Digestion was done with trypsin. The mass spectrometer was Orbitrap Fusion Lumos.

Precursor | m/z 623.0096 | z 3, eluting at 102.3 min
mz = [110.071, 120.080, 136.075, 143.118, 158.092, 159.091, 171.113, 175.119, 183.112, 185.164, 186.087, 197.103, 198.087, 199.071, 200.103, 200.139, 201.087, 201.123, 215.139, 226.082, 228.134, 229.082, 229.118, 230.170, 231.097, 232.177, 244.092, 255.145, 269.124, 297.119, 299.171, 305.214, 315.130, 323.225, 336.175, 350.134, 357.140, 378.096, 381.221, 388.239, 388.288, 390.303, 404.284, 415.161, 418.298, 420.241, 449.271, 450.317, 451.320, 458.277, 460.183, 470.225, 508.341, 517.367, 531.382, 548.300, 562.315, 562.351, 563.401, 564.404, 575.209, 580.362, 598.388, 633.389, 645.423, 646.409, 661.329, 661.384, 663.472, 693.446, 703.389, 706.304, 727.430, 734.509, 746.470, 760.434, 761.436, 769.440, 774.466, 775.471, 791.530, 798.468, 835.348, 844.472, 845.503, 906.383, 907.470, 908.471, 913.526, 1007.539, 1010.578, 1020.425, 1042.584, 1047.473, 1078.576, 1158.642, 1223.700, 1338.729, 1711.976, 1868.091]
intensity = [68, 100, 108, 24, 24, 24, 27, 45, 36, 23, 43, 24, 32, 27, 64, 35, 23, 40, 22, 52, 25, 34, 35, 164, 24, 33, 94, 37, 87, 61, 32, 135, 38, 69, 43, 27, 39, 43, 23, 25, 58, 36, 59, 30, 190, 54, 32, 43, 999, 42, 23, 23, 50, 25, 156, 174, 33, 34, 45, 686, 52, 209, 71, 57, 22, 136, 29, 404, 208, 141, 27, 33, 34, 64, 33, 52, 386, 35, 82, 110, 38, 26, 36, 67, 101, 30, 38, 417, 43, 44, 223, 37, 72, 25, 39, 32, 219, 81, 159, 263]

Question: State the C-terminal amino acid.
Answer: Residue: lysine (K).

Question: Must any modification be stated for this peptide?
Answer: Yes, modified as follows: a TMTpro tag on K14.

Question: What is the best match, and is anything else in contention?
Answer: ENAYDLEANLAVLK(+304.21) (99%)

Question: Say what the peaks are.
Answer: 451.320 y1, 564.404 y2, 663.472 y3, 734.509 y4, 244.092 b2, 315.130 b3, 706.304 b6, 835.348 b7, 906.383 b8, 1020.425 b9, 226.082 b2-H2O, 297.119 b3-H2O, 460.183 b4-H2O, 575.209 b5-H2O, 299.171 internal ANL, 350.134 internal AYD, 136.075 Imm-Y, 305.214 intact tag